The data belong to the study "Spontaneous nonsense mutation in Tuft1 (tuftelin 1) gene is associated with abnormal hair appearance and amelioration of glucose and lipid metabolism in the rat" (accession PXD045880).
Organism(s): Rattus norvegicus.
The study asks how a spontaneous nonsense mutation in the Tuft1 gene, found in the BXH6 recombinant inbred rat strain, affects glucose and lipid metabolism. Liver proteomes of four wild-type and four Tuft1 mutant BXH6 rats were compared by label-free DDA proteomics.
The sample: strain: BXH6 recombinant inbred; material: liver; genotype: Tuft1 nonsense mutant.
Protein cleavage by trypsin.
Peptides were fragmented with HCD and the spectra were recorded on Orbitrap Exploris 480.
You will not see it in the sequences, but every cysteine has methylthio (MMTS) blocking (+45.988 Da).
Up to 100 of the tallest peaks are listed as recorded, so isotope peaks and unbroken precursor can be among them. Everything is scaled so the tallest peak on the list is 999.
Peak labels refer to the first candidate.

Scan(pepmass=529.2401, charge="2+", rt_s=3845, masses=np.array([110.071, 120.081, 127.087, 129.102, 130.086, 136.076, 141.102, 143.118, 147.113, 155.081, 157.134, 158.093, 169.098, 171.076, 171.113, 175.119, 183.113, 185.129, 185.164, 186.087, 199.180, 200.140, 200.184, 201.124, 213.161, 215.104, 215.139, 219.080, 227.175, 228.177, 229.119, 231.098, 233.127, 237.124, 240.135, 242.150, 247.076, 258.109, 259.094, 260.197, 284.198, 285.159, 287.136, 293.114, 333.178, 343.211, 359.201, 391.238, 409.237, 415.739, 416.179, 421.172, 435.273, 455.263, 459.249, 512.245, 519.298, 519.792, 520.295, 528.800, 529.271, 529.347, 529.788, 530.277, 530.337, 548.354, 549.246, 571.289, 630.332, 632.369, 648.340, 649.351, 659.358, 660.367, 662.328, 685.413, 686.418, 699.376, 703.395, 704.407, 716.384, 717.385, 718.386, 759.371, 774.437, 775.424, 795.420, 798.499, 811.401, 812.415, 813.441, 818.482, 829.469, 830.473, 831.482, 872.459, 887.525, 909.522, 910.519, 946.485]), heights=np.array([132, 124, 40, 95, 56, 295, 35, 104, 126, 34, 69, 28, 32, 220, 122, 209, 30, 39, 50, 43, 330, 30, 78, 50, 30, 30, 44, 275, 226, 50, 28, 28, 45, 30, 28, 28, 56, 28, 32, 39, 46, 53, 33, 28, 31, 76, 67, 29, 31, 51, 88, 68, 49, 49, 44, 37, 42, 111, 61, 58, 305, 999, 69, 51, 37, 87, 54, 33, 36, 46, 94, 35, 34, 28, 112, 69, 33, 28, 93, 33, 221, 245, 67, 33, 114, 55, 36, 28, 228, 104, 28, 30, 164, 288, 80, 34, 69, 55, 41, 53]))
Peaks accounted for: 147.113 -> y1, 260.197 -> y2, 391.238 -> y3, 519.298 -> y4, 648.340 -> y5, 811.401 -> y6, 247.076 -> b2, 129.102 -> y1-H2O, 130.086 -> y1-NH3, 630.332 -> y5-H2O, 219.080 -> a2, 136.076 -> imm. Y
Candidate: DMYEQMLK (confident, 99%)
Mods: none
Mass error: +3.4 ppm
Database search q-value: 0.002